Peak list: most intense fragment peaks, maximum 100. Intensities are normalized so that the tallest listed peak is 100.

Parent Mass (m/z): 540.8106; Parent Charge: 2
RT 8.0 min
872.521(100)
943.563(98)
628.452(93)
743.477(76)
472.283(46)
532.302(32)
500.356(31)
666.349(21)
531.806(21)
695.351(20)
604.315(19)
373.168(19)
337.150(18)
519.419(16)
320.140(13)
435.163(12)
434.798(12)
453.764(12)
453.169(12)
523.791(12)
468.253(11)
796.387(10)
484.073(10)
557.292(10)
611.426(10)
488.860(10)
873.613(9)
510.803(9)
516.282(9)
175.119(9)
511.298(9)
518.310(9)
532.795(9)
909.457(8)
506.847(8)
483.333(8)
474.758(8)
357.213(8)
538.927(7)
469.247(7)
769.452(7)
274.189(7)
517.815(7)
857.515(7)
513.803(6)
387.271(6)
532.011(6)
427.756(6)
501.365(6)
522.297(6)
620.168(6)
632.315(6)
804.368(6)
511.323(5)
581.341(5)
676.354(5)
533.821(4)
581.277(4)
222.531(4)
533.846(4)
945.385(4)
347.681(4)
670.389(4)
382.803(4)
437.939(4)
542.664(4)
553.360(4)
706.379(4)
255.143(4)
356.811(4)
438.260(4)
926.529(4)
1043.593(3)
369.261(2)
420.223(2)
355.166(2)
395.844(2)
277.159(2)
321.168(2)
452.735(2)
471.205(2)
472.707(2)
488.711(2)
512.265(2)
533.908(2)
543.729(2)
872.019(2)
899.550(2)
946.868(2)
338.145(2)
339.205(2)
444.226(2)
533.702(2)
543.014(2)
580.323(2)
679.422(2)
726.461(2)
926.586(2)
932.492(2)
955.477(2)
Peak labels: 872.521 y7; 943.563 y8; 628.452 y5; 743.477 y6; 472.283 y8^2; 532.302 prec-NH3^2; 500.356 y4; 531.806 prec-H2O^2; 320.140 b3-H2O; 435.163 b4-H2O; 453.764 b8^2; 453.169 b4; 611.426 y5-NH3; 175.119 y1; 483.333 y4-NH3; 357.213 int(DKL); 274.189 y2; 387.271 y3; 427.756 y7-H2O^2; 676.354 b6-H2O; 581.277 b5; 347.681 b6^2; 926.529 y8-NH3; 369.261 y3-H2O; 338.145 b3; 726.461 y6-NH3
Rank 1: HAEDKLIVR
Match probability: 99%
Modifications: none
Monoisotopic mass: 1079.6087 Da
Precursor error: -1.9 ppm
Share of listed intensity explained: 58%
Bonds covered: 8 of 8
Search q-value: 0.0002
Residues whose order the peaks leave open: none

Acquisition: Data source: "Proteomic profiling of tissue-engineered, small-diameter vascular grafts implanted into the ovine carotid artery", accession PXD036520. The sample under study is from Ovis aries. Digestion protease: trypsin. What were the spectra measured on? timsTOF Pro.